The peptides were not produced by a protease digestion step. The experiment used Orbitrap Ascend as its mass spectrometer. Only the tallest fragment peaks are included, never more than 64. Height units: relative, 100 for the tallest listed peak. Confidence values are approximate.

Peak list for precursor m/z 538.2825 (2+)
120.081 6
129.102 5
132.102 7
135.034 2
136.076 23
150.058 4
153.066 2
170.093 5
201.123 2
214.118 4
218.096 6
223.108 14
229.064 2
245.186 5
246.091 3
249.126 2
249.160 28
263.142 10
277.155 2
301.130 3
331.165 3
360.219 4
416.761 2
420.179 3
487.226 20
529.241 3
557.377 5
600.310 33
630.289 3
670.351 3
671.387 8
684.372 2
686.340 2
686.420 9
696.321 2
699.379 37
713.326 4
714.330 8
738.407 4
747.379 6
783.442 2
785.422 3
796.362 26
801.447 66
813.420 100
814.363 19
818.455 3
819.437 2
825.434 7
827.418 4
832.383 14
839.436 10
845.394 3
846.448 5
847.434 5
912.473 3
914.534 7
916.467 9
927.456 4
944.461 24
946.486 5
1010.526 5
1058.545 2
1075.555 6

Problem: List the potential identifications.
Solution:
* TRNDIVNML (99%)

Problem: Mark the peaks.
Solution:
  132.10 y1
  263.14 y2
  487.23 b4
  600.31 b5
  699.38 b6
  813.42 b7
  944.46 b8
  671.39 a6
  785.42 a7
  916.47 a8
  1075.56 precursor

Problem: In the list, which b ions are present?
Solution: b4, b5, b6, b7 and b8.